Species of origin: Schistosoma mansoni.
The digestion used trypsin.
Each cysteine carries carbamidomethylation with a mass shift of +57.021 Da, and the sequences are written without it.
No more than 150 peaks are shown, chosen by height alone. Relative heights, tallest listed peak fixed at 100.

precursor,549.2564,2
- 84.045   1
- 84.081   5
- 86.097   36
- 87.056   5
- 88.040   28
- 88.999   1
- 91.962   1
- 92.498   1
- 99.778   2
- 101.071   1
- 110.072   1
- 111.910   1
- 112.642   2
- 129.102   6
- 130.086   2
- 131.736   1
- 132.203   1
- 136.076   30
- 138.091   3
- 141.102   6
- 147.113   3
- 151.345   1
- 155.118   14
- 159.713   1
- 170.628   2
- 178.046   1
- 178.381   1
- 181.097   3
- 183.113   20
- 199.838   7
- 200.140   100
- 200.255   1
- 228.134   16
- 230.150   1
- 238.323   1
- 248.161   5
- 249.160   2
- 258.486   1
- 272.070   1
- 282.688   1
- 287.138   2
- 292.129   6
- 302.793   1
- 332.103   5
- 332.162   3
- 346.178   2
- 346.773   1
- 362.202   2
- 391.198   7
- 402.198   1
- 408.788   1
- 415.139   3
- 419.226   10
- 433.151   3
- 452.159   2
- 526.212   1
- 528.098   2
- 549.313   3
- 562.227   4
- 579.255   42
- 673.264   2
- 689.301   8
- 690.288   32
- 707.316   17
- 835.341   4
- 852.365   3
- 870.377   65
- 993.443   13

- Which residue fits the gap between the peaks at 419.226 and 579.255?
  A residue mass of 160.031, that of cysteine (C) with carbamidomethylation, matches the observed gap of 160.029.

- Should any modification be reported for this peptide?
  No.

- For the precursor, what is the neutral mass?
  Evaluating 2 × (m/z − 1.00728) gives 1096.498 Da.

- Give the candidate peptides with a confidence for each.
    NLYQCGNTK: confident

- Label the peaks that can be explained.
  y1 (147.113) | y2 (248.161) | y3 (362.202) | y4 (419.226) | y5 (579.255) | y6 (707.316) | y7 (870.377) | b2 (228.134) | b3 (391.198) | y1-H2O (129.102) | y1-NH3 (130.086) | y2-H2O (230.150) | y4-NH3 (402.198) | y5-NH3 (562.227) | y6-H2O (689.301) | y6-NH3 (690.288) | y7-H2O (852.365) | a1 (87.056) | a2 (200.140) | YQ internal (292.129) | CGN internal (332.103) | CGNT internal (433.151) | YQC internal (452.159) | Imm-Q-NH3 (84.045) | Imm-K-NH3 (84.081) | Imm-L/I (86.097) | Imm-Q (101.071) | Imm-Y (136.076)

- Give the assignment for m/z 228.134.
  m/z 228.134 is identified as b2, representing the first 2 residues (NL), charge 1+.